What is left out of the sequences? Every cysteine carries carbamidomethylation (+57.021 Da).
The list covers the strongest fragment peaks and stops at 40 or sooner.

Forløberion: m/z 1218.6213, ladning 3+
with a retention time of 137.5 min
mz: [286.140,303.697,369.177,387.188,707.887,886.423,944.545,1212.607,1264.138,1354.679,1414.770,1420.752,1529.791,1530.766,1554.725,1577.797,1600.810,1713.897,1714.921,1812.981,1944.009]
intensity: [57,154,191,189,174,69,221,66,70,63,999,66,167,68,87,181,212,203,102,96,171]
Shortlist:
- AVDTLGEEAAAVFDAHLMVLADPEMIGQIKETIR (confidence 90%)
Modifications: none | Molecular formula: C160H261N41O52S2 | Calculated monoisotopic mass: 3652.8481 Da | Error: -1.6 ppm | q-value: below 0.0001 | Precursor neutral mass: 3652.842 Da
Peak identities: 944.545 (y8) | 1414.770 (y12) | 707.887 (y12++) | 1529.791 (y13 +D) | 1600.810 (y14 +A) | 1713.897 (y15 +L) | 1812.981 (y16 +V) | 1944.009 (y17 +M) | 1264.138 (y22++) | 1577.797 (y29++) | 286.140 (b3 +AVD) | 387.188 (b4 +T) | 886.423 (b9) | 369.177 (b4-H2O) | 1212.607 (prec-H2O+++)

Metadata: Organism(s): Streptococcus mutans serotype C. Recorded for this sample: material: cytoplasmic membrane; medium: Terleckyj defined medium; genotype: srtA deletion. Peptides were produced with trypsin as the protease. Run on Q Exactive HF.